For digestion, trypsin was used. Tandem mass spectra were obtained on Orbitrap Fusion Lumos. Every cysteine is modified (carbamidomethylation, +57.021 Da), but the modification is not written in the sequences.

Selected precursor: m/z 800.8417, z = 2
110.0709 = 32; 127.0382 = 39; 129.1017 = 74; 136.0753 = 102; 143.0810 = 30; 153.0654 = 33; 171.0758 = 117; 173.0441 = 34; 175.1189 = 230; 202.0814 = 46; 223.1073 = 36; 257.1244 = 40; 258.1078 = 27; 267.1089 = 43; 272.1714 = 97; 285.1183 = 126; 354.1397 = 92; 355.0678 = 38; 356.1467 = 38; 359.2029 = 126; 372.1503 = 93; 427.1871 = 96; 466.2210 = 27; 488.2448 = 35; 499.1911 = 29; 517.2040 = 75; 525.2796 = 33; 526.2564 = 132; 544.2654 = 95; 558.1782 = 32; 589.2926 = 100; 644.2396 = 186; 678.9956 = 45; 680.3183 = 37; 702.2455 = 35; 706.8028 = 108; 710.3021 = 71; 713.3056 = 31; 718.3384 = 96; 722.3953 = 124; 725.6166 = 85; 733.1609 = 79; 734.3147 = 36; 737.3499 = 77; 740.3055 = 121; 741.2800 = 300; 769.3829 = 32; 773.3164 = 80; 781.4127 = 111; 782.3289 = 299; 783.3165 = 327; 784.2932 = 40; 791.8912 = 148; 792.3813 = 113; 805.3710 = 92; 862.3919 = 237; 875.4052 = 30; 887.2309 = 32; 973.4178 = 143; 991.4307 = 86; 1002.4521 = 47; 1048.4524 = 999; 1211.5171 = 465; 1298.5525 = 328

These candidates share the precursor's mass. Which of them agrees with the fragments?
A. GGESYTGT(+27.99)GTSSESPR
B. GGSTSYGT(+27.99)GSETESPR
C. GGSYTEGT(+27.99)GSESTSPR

Candidate B. b and y ion matches: 4 for A, 13 for B and 4 for C.

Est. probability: 90%
Marked peaks: 175.1189 = y1 | 272.1714 = y2 | 359.2029 = y3 | 488.2448 = y4 | 589.2926 = y5 | 718.3384 = y6 | 805.3710 = y7 | 862.3919 = y8 | 991.4307 = y9 | 1048.4524 = y10 | 1211.5171 = y11 | 1298.5525 = y12 | 202.0814 = b3 | 973.4178 = y9-H2O | 285.1183 = b4-H2O | 372.1503 = b5-H2O | 136.0753 = immonium Y